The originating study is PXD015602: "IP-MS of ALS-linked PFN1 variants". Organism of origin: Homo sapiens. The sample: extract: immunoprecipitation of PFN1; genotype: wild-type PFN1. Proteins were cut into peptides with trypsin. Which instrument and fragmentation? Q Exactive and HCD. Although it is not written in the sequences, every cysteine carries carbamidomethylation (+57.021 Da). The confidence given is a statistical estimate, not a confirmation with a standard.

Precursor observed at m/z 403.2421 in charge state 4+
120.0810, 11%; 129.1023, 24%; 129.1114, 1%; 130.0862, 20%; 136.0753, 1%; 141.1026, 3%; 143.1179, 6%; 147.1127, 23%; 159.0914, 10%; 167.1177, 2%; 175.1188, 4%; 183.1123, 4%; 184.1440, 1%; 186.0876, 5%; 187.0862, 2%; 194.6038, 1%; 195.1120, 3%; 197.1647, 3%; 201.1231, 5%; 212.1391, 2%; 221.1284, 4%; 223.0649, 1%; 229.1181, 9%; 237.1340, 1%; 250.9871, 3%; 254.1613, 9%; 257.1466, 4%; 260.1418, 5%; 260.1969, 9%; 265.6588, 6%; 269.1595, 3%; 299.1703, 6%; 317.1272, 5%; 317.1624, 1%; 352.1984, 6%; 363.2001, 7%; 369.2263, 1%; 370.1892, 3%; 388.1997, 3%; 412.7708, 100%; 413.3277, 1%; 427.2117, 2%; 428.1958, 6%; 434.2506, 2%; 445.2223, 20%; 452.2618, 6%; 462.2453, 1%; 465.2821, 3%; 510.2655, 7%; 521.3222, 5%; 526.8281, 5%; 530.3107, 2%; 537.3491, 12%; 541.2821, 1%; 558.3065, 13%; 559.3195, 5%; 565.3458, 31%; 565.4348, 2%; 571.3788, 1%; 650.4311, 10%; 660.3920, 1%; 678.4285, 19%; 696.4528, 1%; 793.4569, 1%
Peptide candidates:
* KMQGILDPRPTIIK (confidence 99%)
Precursor mass error: +0.5 ppm; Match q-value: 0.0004; Taxon: Homo sapiens; Measured neutral mass: 1608.939 Da; Residues whose order the peaks leave open: K1-M2, L6-D7, P8-R9, P10-I12
Fragment ions:
y1-H2O 129.1023
y1-NH3 130.0862
y1 147.1127
int(QG) 186.0876
b3^2 194.6038
int(LD-CO) 201.1231
int(LD) 229.1181
int(PR) 254.1613
b2 260.1418
y2 260.1969
int(QGI) 299.1703
int(MQG) 317.1272
b3-H2O 370.1892
b3 388.1997
y7^2 412.7708
b4-H2O 427.2117
b4-NH3 428.1958
b4 445.2223
int(PRPT) 452.2618
y9^2 526.8281
a5 530.3107
b5-NH3 541.2821
b5 558.3065
int(PRPTI) 565.3458
y5 571.3788
int(PRPTII) 678.4285